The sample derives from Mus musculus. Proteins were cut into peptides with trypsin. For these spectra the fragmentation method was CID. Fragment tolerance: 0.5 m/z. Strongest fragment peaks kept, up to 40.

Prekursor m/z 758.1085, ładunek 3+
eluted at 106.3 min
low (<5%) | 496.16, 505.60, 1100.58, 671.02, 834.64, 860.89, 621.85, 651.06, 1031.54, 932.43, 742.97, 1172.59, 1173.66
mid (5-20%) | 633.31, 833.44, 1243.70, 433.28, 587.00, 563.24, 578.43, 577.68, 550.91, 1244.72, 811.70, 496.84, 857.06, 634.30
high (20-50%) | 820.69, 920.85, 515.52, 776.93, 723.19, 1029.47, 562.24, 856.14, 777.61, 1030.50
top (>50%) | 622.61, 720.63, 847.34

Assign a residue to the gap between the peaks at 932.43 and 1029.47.
Gap 97.04: proline (P), residue mass 97.05.

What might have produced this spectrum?
- (+229.16)-IHFPLATYAPVISAE(+57.02)K(+229.16) [90%]

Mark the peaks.
505.60 [b7++] | 515.52 [y7++] | 550.91 [y8++] | 562.24 [y2] | 563.24 [y2 isotope] | 577.68 [b8-H2O++] | 587.00 [b8++] | 622.61 [b9++] | 633.31 [y3] | 634.30 [y3 isotope] | 671.02 [b10++] | 720.63 [b11++] | 776.93 [b12++] | 811.70 [b13-H2O++] | 820.69 [b13++] | 833.44 [y5] | 834.64 [y5 isotope] | 856.14 [b14++] | 932.43 [y6] | 1029.47 [y7] | 1030.50 [y7 isotope] | 1100.58 [y8] | 1172.59 [b8] | 1243.70 [b9] | 1244.72 [b9 isotope]

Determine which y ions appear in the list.
y2, y3, y5, y6, y7 and y8.

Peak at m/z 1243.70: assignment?
You are looking at b9 at m/z 1243.70, which corresponds to the first 9 residues (IHFPLATYA), charge 1+.

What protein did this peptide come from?
Tubulin alpha-1A chain (Tuba1a, P68369), residues 265 to 280; number of other genes with the same peptide: 6.

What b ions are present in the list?
b7, b8, b9, b10, b11, b12, b13 and b14.